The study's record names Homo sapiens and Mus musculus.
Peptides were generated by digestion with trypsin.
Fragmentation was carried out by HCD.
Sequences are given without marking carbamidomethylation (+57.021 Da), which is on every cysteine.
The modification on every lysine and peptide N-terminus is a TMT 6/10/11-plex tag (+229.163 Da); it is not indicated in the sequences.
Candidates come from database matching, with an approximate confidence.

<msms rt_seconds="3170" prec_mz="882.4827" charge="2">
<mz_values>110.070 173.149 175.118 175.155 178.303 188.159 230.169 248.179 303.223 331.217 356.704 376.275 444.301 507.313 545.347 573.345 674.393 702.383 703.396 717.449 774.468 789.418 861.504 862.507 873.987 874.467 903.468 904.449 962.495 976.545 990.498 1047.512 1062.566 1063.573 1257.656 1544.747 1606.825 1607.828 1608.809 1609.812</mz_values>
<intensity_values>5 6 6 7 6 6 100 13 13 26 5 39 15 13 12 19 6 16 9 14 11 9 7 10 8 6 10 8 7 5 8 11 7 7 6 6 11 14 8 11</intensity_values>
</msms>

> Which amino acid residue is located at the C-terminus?
Lysine, i.e. K.

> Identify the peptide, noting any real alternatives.
TLEESNSGPLMK (near certain)

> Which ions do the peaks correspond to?
230.169  whole tag
303.223  a1
331.217  b1
376.275  y1
444.301  b2
507.313  y2
545.347  a3
573.345  b3
674.393  a4
702.383  b4
717.449  y4
774.468  y5
789.418  b5
861.504  y6
903.468  b6
962.495  a7
990.498  b7
1047.512  b8
1062.566  y8
1063.573  y8 13C
1257.656  b10

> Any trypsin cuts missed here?
Missed sites: 0.

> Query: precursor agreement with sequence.
Error in ppm: -1.8 (calculated m/z 882.4843).

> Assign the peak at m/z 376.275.
m/z 376.275, ion y1, the last residue (K), charge 1+.

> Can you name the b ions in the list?
b1, b2, b3, b4, b5, b6, b7, b8 and b10.